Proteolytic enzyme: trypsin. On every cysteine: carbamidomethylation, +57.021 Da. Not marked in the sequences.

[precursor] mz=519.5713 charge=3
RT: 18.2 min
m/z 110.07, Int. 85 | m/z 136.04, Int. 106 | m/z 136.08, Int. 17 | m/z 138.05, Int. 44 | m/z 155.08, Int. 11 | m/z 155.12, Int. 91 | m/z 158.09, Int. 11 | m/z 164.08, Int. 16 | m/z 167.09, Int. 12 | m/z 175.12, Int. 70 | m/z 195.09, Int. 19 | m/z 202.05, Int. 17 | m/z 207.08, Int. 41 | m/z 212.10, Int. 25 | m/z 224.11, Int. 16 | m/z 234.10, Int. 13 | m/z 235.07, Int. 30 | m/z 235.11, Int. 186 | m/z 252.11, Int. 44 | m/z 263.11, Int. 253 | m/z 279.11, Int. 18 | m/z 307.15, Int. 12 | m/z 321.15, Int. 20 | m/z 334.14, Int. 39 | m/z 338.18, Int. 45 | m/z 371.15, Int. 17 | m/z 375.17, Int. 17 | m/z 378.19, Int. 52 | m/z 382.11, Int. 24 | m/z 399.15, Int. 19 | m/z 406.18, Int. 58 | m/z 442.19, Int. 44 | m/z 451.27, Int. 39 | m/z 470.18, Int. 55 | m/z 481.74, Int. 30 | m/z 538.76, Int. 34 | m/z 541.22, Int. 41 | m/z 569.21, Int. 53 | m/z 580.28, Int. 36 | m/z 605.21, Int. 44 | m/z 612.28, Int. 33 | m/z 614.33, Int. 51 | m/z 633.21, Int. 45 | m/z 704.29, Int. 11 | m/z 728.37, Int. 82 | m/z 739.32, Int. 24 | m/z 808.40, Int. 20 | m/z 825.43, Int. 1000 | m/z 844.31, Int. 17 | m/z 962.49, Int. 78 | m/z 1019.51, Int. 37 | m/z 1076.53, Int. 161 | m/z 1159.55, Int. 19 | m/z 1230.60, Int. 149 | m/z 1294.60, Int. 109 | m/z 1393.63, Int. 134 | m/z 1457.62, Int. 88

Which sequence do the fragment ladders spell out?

At charge 3+, a precursor m/z of 519.5713 gives a neutral mass of 1555.692 Da.

For the y series, read from the C-terminus and start from water plus a proton (19.018):
y1 175.12: +156.10 = R
y2 338.18: +163.06 = Y
y3 451.27: +113.09 = L/I
y4 614.33: +163.06 = Y
y5 728.37: +114.04 = N
y6 825.43: +97.06 = P
y7 962.49: +137.06 = H
y8 1019.51: +57.02 = G
y9 1076.53: +57.02 = G
y11 1294.60: +218.07 = tentatively A + M(+15.99), or M + S, order unknown
y12 1457.62: +163.02 = M(+31.99)
Mass difference, last y ion to MH+: 99.08 = V

Stepping through the b ions from the N-terminus, beginning from a proton (1.007):
b2 263.11: +262.10 = tentatively D + F, order unknown
b3 334.14: +71.03 = A

b 334.14 plus y 1076.53 differs from the neutral mass plus two protons by 147.04 = M(+15.99)

So the match is VM(+31.99)AM(+15.99)GGHPNYLYR, and its mass works out to 1555.691 Da. Note that the steps do not separate L from I.

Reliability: 0.90
Labelled peaks:
136.08  Y immonium
158.09  y1-NH3
167.09  internal GH-CO
175.12  y1
195.09  internal GH
207.08  internal M(+31.99)A-CO
212.10  internal PN
235.07  internal M(+31.99)A
235.11  a2
252.11  internal GGH
263.11  b2
321.15  y2-NH3
334.14  b3
338.18  y2
375.17  internal PNY
382.11  internal M(+31.99)AM(+15.99)
399.15  internal M(+15.99)GGH
406.18  internal GHPN
451.27  y3
481.74  y7²⁺
538.76  y9²⁺
580.28  y10-CH4SO²⁺
612.28  y10²⁺
614.33  y4
728.37  y5
808.40  y6-NH3
825.43  y6
962.49  y7
1019.51  y8
1076.53  y9
1230.60  y11-CH4SO
1294.60  y11
1393.63  y12-CH4SO
1457.62  y12